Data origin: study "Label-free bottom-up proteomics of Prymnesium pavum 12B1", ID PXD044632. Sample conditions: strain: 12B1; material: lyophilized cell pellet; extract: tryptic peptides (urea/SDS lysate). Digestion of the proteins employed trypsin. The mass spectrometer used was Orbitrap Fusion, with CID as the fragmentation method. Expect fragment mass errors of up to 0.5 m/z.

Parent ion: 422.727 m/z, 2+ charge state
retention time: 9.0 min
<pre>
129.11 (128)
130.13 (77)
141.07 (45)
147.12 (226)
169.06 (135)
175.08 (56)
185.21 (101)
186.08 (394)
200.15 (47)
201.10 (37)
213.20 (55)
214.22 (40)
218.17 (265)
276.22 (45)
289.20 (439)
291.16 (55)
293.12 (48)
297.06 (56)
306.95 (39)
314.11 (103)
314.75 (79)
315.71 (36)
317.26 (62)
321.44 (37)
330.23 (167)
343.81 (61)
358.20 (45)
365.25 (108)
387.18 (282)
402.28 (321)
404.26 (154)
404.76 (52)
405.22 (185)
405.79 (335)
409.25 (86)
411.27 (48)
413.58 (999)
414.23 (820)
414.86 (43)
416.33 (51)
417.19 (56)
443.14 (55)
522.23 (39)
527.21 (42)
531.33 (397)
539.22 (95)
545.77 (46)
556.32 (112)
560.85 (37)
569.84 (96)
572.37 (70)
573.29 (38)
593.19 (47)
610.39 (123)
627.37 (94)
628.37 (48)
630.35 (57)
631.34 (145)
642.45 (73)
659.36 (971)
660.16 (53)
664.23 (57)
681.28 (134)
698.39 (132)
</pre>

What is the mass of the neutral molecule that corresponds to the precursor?
In daltons, 843.439, from (m/z − 1.00728) × 2.

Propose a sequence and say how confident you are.
ANQELAAK (99%)

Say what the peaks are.
413.58	parent-H2O^2
659.36	y(6)
289.20	y(3)
531.33	y(5)
186.08	b(2)
402.28	y(4)
387.18	y(7)^2
218.17	y(2)
147.12	y(1)
330.23	y(6)^2
169.06	b(2)-NH3
681.28	b(7)-NH3
698.39	b(7)
129.11	y(1)-H2O
610.39	b(6)-NH3
556.32	b(5)
314.11	b(3)
539.22	b(5)-NH3
627.37	b(6)
642.45	y(6)-NH3
297.06	b(3)-NH3
443.14	b(4)
628.37	b(6) iso1
200.15	y(2)-H2O

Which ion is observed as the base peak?
Assignment for m/z 413.58: parent-H2O^2, i.e. the whole peptide after loss of water.

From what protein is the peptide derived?
NADP-dependent oxidoreductase domain-containing protein (AB1Y20_016454, A0AB34IE80), residues 242 to 249.

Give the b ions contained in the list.
b2, b3, b4, b5, b6 and b7.